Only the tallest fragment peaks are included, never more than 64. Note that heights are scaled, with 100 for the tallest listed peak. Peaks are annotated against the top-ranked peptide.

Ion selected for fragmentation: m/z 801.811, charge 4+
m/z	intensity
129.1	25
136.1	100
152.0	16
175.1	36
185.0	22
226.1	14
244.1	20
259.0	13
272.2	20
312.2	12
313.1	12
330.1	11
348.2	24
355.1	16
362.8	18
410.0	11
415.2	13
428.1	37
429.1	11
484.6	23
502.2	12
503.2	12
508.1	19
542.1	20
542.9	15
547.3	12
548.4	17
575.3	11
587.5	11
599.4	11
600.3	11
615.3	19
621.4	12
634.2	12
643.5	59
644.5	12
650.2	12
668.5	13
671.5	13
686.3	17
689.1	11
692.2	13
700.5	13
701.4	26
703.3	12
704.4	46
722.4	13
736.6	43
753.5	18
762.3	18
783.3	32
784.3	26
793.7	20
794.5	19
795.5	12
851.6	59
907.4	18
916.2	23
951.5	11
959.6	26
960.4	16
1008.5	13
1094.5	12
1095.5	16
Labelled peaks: 175.1 is y1 +R; 312.2 is y2 +H; 362.8 is y6 2+; 643.5 is y11 2+; 736.6 is y13 2+ +AD; 793.7 is y14 2+ +D; 851.6 is y15 2+ +D; 916.2 is y16 2+ +E; 959.6 is y17 2+ +S; 244.1 is b2 +DK; 502.2 is b4 +EE; 615.3 is b5 +I; 762.3 is b6 +F; 226.1 is b2-H2O; 355.1 is b3-H2O; 703.3 is b13-H3PO4 2+; 951.5 is b17-H2O 2+ or y8-NH3
Possible sequences: {"DKEEIFGS[Phospho]DADSEDDADSDDEDRGQAHR": "highly likely", "DKEEIFGSDADS[Phospho]EDDADSDDEDRGQAHR": "less likely"}
The site of the modification is ambiguous.
PTMs: phosphorylation on S8
Monoisotopic mass: 3203.2073 Da
Explained intensity: 32%
Backbone bonds with an ion: 13 of 27
Observed mass: 3203.215 Da
Order not fixed by the main ion series: D1-K2, G7-D11, A16-D17, S18-D22, R23-A26

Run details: Sample species: Mus musculus. Data were collected on Orbitrap Fusion Lumos. Fragment tolerance: 0.5 m/z.